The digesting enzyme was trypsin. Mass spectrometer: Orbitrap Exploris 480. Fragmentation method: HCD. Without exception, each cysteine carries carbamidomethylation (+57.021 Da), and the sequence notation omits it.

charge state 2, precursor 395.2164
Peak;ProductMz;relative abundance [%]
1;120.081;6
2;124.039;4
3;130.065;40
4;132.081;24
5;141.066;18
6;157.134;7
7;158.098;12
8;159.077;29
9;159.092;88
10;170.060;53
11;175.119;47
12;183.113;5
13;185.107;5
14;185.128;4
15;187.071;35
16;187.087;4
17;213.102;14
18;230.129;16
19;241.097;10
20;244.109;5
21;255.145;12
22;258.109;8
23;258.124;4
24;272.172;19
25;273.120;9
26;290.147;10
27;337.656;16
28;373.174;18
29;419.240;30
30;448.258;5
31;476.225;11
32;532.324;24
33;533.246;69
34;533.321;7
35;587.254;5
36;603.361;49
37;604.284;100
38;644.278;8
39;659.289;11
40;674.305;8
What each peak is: {"175.119": "y1", "272.172": "y2", "419.240": "y3", "532.324": "y4", "603.361": "y5", "187.071": "b2", "258.109": "b3", "255.145": "y2-NH3", "159.077": "a2", "120.081": "imm. F"}
What it could be:
- GEAIFPR | 0.50
- GEALFPR | 0.50